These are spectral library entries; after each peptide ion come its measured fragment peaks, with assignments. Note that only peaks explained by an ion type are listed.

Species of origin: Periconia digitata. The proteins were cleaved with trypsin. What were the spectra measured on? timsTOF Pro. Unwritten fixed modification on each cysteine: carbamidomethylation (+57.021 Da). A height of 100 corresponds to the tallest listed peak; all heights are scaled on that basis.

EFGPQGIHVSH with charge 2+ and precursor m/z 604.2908
> 243.107 -- 5 <y2>
> 342.170 -- 4 <y3>
> 380.692 -- 5 <y7-NH3++>
> 430.206 -- 6 <int(FGPQ)>
> 479.228 -- 24 <y4>
> 533.280 -- 5 <int(PQGIH)>
> 539.769 -- 24 <y10++>
> 592.322 -- 18 <y5>
> 595.784 -- 39 <precursor-NH3++>
> 598.259 -- 7 <b6-H2O>
> 649.339 -- 47 <y6>
> 760.388 -- 6 <y7-NH3>
> 777.389 -- 25 <y7>
> 848.396 -- 11 <b8-H2O>
> 866.400 -- 3 <b8>
> 874.447 -- 61 <y8>
> 931.475 -- 81 <y9>
> 947.463 -- 4 <b9-H2O>
> 1034.499 -- 9 <b10-H2O>
> 1052.497 -- 22 <b10>
> 1207.575 -- 100 <precursor>
Estimated probability: 0.99

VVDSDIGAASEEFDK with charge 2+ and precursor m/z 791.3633
> 314.172 -- 8 <b3>
> 318.090 -- 1 <int(DSD)>
> 401.200 -- 2 <b4>
> 404.174 -- 1 <y7-H2O++>
> 409.203 -- 3 <y3>
> 498.219 -- 3 <b5-H2O>
> 516.226 -- 15 <b5>
> 538.241 -- 1 <y4>
> 591.262 -- 1 <y11++>
> 629.308 -- 19 <b6>
> 667.285 -- 5 <y5>
> 668.311 -- 2 <b7-H2O>
> 686.332 -- 3 <b7>
> 741.824 -- 2 <y14++>
> 754.319 -- 14 <y6>
> 757.365 -- 6 <b8>
> 782.363 -- 1 <precursor-H2O++>
> 782.856 -- 10 <precursor-NH3++>
> 810.377 -- 2 <b9-H2O>
> 825.353 -- 25 <y7>
> 828.413 -- 3 <b9>
> 896.396 -- 6 <y8>
> 915.426 -- 1 <b10>
> 935.410 -- 1 <y9-H2O>
> 953.418 -- 61 <y9>
> 1066.497 -- 8 <y10>
> 1181.516 -- 8 <y11>
> 1268.541 -- 5 <y12>
> 1365.579 -- 1 <y13-H2O>
> 1383.588 -- 22 <y13>
> 1581.720 -- 100 <precursor>
Estimated probability: 0.99

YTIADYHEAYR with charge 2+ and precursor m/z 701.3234
> 350.130 -- 1 <int(ADY)>
> 360.188 -- 1 <b3-H2O>
> 512.722 -- 4 <y8++>
> 538.257 -- 5 <y4>
> 675.312 -- 8 <y5>
> 838.379 -- 8 <y6>
> 953.406 -- 7 <y7>
> 1024.437 -- 20 <y8>
> 1137.520 -- 15 <y9>
> 1238.573 -- 19 <y10>
> 1401.634 -- 100 <precursor>
Estimated probability: 0.99

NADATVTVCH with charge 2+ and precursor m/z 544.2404
> 284.087 -- 6 <b3-NH3>
> 316.112 -- 29 <y2>
> 349.664 -- 6 <y6-H2O++>
> 516.219 -- 39 <y4>
> 572.263 -- 10 <b6>
> 615.290 -- 57 <y5>
> 716.336 -- 37 <y6>
> 787.374 -- 80 <y7>
> 902.403 -- 100 <y8>
> 973.425 -- 28 <y9>
Estimated probability: 0.99